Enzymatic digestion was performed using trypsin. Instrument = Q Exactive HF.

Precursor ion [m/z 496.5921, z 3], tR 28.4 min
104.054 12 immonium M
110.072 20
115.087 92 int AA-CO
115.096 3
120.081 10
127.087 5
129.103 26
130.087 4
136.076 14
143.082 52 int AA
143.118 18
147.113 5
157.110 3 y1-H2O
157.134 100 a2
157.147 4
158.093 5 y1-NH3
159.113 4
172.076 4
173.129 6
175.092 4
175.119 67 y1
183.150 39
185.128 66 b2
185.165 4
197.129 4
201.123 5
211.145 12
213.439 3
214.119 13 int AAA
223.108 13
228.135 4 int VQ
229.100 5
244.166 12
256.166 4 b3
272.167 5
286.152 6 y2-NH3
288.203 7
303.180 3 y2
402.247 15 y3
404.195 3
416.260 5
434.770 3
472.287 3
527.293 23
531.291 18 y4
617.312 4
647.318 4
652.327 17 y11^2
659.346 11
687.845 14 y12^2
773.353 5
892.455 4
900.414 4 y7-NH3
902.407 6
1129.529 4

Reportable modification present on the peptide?
No modifications to list.

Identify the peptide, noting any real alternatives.
LAAAMLRDDEVQR (confident)

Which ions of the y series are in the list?
y1, y2, y3, y4, y11 and y12.

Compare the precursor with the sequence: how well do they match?
Error -1.2 ppm vs. calculated m/z 496.5927.